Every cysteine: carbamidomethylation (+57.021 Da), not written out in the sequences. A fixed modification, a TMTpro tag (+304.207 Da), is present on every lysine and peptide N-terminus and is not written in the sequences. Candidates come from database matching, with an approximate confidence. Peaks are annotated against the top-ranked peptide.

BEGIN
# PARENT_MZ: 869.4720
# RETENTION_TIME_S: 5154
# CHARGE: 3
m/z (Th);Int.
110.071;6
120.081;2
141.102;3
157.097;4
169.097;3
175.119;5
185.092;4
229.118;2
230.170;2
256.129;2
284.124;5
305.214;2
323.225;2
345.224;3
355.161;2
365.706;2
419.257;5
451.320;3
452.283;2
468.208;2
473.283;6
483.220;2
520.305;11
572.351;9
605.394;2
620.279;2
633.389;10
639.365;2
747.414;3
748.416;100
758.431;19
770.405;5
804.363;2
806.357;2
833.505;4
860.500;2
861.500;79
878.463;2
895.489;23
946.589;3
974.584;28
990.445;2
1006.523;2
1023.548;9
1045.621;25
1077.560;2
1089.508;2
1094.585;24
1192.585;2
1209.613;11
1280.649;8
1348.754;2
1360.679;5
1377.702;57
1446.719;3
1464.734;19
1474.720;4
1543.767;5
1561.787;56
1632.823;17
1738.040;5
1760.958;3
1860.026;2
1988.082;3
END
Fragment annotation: 175.119: y1, 345.224: y3, 473.283: y4, 572.351: y5, 758.431: y6, 895.489: y7, 1023.548: y8, 1094.585: y9, 1209.613: y10, 1280.649: y11, 1377.702: y12, 1464.734: y13, 1561.787: y14, 1632.823: y15, 419.257: b1, 520.305: b2, 633.389: b3, 748.416: b4, 861.500: b5, 974.584: b6, 1045.621: b7, 878.463: y7-NH3, 1006.523: y8-NH3, 1077.560: y9-NH3, 1192.585: y10-NH3, 1360.679: y12-NH3, 1446.719: y13-H2O, 1543.767: y14-H2O, 605.394: a3, 833.505: a5, 946.589: a6, 141.102: AP-CO internal, 157.097: PS-CO internal, 169.097: AP internal, 185.092: PS internal, 229.118: LD internal, 256.129: APS internal, 284.124: PAD internal, 355.161: PADA internal, 468.208: PSPAD internal, 483.220: PADAQ internal, 620.279: PADAQH internal, 110.071: H immonium, 305.214: tag ion
Best match: NTLDLIAPSPADAQHWVQGLR
Reliability: very high
Modifications: only the fixed ones
Error: +0.2 ppm
Bond coverage: 19 of 20
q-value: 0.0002
Protein's organism: Rattus norvegicus
Observed mass: 2605.394 Da
Order not shown by the fragments: G19-L20

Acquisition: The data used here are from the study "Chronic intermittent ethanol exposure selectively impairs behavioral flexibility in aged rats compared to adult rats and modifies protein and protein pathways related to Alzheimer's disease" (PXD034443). The sample analysed here came from Rattus norvegicus. Sample details: material: hippocampus; time: aged (70 weeks old at start); tmt mix: ethanol gavage and water gavage rats; fraction: 6. Protein cleavage by trypsin. The data come from Q Exactive HF.